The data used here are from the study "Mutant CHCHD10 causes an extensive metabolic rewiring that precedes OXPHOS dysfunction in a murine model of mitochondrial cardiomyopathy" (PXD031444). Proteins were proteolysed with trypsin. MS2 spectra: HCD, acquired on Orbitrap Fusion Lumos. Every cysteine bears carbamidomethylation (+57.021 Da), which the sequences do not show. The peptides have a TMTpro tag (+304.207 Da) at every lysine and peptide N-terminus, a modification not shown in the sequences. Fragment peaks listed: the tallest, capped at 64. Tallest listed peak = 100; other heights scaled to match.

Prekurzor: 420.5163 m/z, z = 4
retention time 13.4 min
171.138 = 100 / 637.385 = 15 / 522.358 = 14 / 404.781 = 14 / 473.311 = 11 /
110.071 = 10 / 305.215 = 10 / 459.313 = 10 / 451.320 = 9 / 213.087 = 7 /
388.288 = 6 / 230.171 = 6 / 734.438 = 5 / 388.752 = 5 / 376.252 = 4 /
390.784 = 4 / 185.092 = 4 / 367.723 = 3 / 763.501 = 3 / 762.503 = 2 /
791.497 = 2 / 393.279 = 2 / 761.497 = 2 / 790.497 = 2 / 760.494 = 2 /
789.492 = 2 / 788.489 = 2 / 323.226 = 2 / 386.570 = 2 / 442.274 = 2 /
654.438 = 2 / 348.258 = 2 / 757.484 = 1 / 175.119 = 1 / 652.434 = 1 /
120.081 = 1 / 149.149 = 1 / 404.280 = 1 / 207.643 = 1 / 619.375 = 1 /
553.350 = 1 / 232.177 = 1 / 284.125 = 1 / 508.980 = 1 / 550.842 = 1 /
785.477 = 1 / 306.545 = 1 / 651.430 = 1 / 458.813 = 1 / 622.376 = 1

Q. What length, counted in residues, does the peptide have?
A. It has 7 residues.

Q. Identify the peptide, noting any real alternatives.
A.
1. AKHPDAK | secure, 99%

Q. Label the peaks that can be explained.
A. 451.320 -> y1, 522.358 -> y2, 637.385 -> y3, 734.438 -> y4, 367.723 -> y4^2, 376.252 -> b1, 404.781 -> b2^2, 473.311 -> b3^2, 386.570 -> b5^3, 619.375 -> y3-18, 348.258 -> a1, 284.125 -> PDA internal, 110.071 -> immonium H, 305.215 -> intact tag